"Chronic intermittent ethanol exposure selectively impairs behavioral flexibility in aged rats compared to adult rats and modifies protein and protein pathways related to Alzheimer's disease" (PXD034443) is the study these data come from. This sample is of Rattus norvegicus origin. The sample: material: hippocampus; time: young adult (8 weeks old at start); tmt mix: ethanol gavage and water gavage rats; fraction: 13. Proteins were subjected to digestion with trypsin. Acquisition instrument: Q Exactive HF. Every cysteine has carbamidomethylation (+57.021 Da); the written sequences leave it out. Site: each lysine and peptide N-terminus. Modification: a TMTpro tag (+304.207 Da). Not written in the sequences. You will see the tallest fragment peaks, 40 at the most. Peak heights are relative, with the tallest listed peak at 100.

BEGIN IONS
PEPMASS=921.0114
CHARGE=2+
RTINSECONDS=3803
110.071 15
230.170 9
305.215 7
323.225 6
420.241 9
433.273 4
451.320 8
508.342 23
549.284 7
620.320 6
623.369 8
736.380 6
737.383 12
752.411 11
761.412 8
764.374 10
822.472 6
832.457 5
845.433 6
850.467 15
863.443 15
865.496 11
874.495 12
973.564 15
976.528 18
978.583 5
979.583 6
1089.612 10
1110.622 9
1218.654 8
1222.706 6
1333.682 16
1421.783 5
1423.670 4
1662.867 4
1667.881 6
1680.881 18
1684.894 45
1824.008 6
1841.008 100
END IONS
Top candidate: DEAGSVLLEDGK 0.99
Elemental formula: C67[13C]14H135N15[15N]4O28
Monoisotopic mass: 1840.0075 Da
Mass error: +0.4 ppm
Protein match: Semaphorin 4B (Sema4b, F1LSV0)
Residues: 289-300
Organism: Rattus norvegicus
Measured neutral mass: 1840.008 Da
Peak assignments:
mz,ion
305.22,intact tag
420.24,b1
451.32,y1
508.34,y2
549.28,b2
620.32,b3
623.37,y3
736.38,a5
752.41,y4
764.37,b5
845.43,b6-H2O
863.44,b6
865.50,y5
976.53,b7
978.58,y6
979.58,y6 isotope
1089.61,b8
1218.65,b9
1333.68,b10
1421.78,y11
1841.01,parent